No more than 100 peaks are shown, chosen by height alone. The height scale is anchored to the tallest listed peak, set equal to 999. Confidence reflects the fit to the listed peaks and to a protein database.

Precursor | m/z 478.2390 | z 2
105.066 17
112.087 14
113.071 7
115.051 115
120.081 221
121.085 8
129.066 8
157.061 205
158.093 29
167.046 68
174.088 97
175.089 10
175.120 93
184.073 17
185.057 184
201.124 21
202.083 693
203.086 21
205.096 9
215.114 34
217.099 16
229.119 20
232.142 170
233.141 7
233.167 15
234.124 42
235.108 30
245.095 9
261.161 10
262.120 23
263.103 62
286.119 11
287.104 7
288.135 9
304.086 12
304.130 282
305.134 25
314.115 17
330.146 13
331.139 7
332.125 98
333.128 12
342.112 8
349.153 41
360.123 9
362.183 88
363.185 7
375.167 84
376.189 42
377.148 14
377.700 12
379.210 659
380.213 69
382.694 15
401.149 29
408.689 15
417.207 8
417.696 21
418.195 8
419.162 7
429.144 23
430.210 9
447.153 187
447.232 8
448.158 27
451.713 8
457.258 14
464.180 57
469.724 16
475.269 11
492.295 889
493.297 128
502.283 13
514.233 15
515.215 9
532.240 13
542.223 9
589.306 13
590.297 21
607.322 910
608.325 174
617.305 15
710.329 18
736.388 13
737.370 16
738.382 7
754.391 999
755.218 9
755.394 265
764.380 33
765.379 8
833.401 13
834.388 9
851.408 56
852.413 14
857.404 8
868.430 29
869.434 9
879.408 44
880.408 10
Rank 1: SNFDIFGR
Certainty: 0.99
Modified residues: none
Mass error: +7.9 ppm
Explained intensity: 83%
Backbone bonds with an ion: 7 of 7
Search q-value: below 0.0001
Protein match: OmpA family protein (DVU_1422, Q72C62)
Position in protein: 124-131
Species: Nitratidesulfovibrio vulgaris
Measured neutral mass: 954.463 Da
Labelled peaks:
175.12,y1
232.14,y2
379.21,y3
492.30,y4
607.32,y5
754.39,y6
377.70,y6(2+)
868.43,y7
202.08,b2
349.15,b3
464.18,b4
158.09,y1-17
215.11,y2-17
362.18,y3-17
475.27,y4-17
589.31,y5-18
590.30,y5-17
736.39,y6-18
737.37,y6-17
851.41,y7-17
184.07,b2-18
185.06,b2-17
331.14,b3-18
332.13,b3-17
447.15,b4-17
174.09,a2
469.72,p-17(2+)
201.12,internal DI-28
205.10,internal FG
229.12,internal DI
233.17,internal IF-28
234.12,internal NF-28
235.11,internal FD-28
261.16,internal IF
262.12,internal NF
263.10,internal FD
376.19,internal FDI
377.15,internal NFD
112.09,Imm-R-17
120.08,Imm-F
121.09,Imm-F iso1
175.09,a2 iso1
203.09,b2 iso1
333.13,b3-17 iso1
363.19,y3-17 iso1
380.21,y3 iso1
448.16,b4-17 iso1
493.30,y4 iso1
608.33,y5 iso1
755.39,y6 iso1
852.41,y7-17 iso1
869.43,y7 iso1

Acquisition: The study covers Nitratidesulfovibrio vulgaris str. Hildenborough and Methanococcus maripaludis S2. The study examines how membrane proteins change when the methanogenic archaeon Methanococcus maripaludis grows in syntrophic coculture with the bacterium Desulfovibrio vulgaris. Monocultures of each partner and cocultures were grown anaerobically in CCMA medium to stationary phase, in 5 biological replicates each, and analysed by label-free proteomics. Experimental condition: material: whole cells; medium: CCMA medium, anaerobic, 37 °C; time: stationary phase. The peptides result from digestion with trypsin. Acquisition details: instrument Orbitrap Exploris 480, fragmentation HCD.